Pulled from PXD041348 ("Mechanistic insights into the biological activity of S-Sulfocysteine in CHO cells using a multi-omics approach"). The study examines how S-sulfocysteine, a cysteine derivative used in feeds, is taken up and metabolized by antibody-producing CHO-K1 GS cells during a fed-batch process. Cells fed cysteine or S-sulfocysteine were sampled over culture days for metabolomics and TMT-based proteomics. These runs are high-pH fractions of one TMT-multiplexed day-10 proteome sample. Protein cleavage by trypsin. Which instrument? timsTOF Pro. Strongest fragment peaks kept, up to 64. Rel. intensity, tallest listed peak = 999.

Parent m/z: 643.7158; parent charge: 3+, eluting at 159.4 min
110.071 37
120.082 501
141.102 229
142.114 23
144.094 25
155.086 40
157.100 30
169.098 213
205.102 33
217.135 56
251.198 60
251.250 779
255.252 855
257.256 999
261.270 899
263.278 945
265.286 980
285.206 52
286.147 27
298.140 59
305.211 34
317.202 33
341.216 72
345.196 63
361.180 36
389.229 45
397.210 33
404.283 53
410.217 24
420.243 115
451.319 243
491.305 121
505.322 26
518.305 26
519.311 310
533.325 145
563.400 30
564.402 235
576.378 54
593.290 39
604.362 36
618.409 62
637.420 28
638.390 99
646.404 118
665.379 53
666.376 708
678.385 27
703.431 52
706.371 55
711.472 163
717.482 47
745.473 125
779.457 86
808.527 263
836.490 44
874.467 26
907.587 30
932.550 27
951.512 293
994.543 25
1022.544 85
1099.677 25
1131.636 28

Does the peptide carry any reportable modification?
Yes, this peptide carries a TMTpro tag on the N-terminus and a TMTpro tag on K12.

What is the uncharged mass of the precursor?
1928.126 Da. Working: subtract the proton mass 1.00728 from the m/z, then multiply by 3.

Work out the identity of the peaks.
120.082 = immonium F, 420.243 = b1, 451.319 = y1, 519.311 = b2, 564.402 = y2, 638.390 = a3, 666.376 = b3, 711.472 = y3, 779.457 = b4, 808.527 = y4, 836.490 = b5, 907.587 = y5, 951.512 = b6, 1022.544 = b7

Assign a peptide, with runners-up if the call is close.
  (tmtpro)-DVFLGDAVPFIK(tmtpro) | high, 99%

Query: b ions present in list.
b1, b2, b3, b4, b5, b6 and b7.